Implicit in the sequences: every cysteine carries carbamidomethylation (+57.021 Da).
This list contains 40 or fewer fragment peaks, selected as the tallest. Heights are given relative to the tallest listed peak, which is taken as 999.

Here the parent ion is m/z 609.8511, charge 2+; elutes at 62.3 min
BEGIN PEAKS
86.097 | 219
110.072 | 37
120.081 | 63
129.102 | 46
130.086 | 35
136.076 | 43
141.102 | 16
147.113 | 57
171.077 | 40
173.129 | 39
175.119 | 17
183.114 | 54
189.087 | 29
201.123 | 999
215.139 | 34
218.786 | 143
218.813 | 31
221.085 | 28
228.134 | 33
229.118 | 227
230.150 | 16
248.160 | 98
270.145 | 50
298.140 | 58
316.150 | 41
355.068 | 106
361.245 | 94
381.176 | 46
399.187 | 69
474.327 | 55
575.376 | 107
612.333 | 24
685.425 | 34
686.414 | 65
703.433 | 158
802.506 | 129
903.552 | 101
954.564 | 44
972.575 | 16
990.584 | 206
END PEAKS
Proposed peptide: DLSTVQTLLTK, probability 0.99
Modifications: none
Formula: C53H95N13O19
Monoisotopic mass: 1217.6867 Da
Bond coverage: 9 of 10
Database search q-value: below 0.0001
Protein match: Spectrin alpha chain (alpha-Spec, P13395)
Protein positions: 1955-1965
Organism: Drosophila melanogaster
Residues whose order the peaks leave open: D1-L2
Fragment ions:
86.097 → immonium L/I
129.102 → y1-18
130.086 → y1-17
147.113 → y1
171.077 → ST-18 internal
189.087 → ST internal
201.123 → a2
215.139 → TL internal
228.134 → VQ internal
229.118 → b2
230.150 → y2-18
248.160 → y2
298.140 → b3-18
316.150 → b3
361.245 → y3
399.187 → b4-18
474.327 → y4
575.376 → y5
685.425 → y6-18
686.414 → y6-17
703.433 → y6
802.506 → y7
903.552 → y8
972.575 → y9-18
990.584 → y9

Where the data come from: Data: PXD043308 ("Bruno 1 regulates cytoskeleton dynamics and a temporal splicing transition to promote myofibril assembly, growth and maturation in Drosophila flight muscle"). The origin of the sample is Drosophila melanogaster. Conditions of this sample: material: flight muscle. Proteins were subjected to digestion with trypsin. Fragmentation by HCD; spectra measured on Q Exactive HF.